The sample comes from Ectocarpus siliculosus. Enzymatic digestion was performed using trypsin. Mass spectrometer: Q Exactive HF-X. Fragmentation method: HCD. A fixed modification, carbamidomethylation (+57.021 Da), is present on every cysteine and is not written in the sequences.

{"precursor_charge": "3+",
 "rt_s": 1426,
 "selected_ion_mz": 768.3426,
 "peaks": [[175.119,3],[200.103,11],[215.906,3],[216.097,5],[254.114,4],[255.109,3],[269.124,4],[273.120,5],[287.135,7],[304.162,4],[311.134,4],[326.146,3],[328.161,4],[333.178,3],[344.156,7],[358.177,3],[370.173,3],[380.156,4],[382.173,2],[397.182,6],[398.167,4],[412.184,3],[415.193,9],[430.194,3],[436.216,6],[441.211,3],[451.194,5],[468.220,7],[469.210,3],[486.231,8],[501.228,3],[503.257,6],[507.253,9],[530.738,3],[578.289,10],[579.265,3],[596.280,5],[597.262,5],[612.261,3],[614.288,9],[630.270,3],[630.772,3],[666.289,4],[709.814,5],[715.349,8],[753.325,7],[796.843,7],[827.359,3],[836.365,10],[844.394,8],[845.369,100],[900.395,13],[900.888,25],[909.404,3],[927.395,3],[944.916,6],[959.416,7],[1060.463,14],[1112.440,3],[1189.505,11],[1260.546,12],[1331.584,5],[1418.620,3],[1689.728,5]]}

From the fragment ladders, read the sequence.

Charge 3+ and m/z 768.3426 put the neutral mass of the precursor at 2302.006 Da.

The y series is read from the C-terminus and starts from water plus a proton (19.018):
y1 175.119: +156.101 = R
y? 436.216: +261.097 = a gap (could be C(+57.02) + T, or F + N, or M(+15.99) + N, in either order)
y? 507.253: +71.037 = A
y? 578.289: +71.036 = A
y? 715.349: +137.060 = H
y? 844.394: +129.045 = E
y? 959.416: +115.022 = D
y? 1060.463: +101.047 = T
y? 1189.505: +129.042 = E
y? 1260.546: +71.041 = A
y? 1331.584: +71.038 = A
y? 1418.620: +87.036 = S
y? 1689.728: +271.108 = a stretch that the mass alone does not identify
From the last y ion to the intact peptide (MH+): 613.29 = a stretch that the mass alone does not identify

For the b series, read from the N-terminus and start from a proton (1.007):
b? 200.103: +199.096 = a gap (could be A + Q, in either order)
b? 287.135: +87.032 = S
b? 415.193: +128.058 = Q
b? 486.231: +71.038 = A
b? 614.288: +128.057 = Q

Reading, N- to C-terminus: (199.096 Da)SQAQ(271.108 Da)SAAETDEHAA(261.097 Da)R (unresolved stretches are given as masses).

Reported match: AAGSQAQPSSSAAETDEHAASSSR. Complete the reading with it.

Gap 199.096 -> AAG (199.096)
Gap 271.108 -> PSS (271.117)
Gap 261.097 -> SSS (261.096)
Whole peptide: calculated 2302.006 Da, measured 2302.006.

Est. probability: 99%
Fragment assignments: y1 +R (175.119), y4 +SSS (436.216), y5 +A (507.253), y6 +A (578.289), y7 +H (715.349), y7^2+ (358.177), y8 +E (844.394), y9 +D (959.416), y10 +T (1060.463), y10^2+ (530.738), y11 +E (1189.505), y12 +A (1260.546), y12^2+ (630.772), y13 +A (1331.584), y13^2+ (666.289), y14 +S (1418.620), y14^2+ (709.814), y15^2+ +S (753.325), y16^2+ +S (796.843), y17 +P (1689.728), y17^2+ (845.369), y18^2+ +Q (909.404), y19^2+ +A (944.916), b3 +AAG (200.103), b4 +S (287.135), b5 +Q (415.193), b6 +A (486.231), b7 +Q (614.288), y8-17 (827.359), y17-18^2+ (836.365), y18-18^2+ (900.395), y18-17^2+ (900.888), b4-18 (269.124), b5-18 (397.182), b5-17 (398.167), b6-18 (468.220), b6-17 (469.210), b7-18 (596.280), b7-17 (597.262), internal SQ (216.097), internal GSQ-18 (255.109), internal GSQ (273.120), internal QAQ (328.161), internal AGSQ (344.156), internal PSSSA (430.194), internal PSSSAA (501.228)